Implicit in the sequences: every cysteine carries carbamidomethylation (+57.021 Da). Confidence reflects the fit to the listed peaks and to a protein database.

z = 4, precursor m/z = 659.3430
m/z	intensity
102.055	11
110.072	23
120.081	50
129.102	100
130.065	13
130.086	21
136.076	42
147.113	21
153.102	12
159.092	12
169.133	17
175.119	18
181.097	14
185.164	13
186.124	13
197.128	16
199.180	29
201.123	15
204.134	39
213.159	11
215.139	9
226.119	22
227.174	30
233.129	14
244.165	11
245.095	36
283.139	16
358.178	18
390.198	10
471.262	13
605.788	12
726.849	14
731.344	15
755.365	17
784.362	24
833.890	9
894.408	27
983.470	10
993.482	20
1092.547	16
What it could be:
  VPM(+15.99)ILVGNKVDLEGEREVSYGEGK	0.90
Precursor error: +2.2 ppm; Explained intensity: 47%; From protein: Ras-related protein Rap-2b (RAP2B, P61225); Residues whose order the peaks leave open: V1-P2, M3-V6, G7-K9, L12-E13, G14-Y20, G21-E22
Annotation: y1 (147.113), y2 (204.134), y4 (390.198), y11(2+) (605.788), y13(2+) (726.849), y14(2+) (784.362), y15(2+) (833.890), y18(2+) (983.470), b2 (197.128), y1-H2O (129.102), y1-NH3 (130.086), y2-H2O (186.124), a2 (169.133), internal PM(+15.99)I (358.178), internal PM(+15.99)IL (471.262), imm E (102.055), imm Y (136.076)

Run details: Species of origin: Homo sapiens. Sample details: strain: HUVEC (primary human umbilical vein endothelial cells); material: endothelial cells; treatment: interleukin 1-beta; extract: cytoplasmic fraction; method: Q Exactive, data-dependent acquisition, label-free. Proteolytic enzyme: trypsin. Ion dissociation was performed by HCD.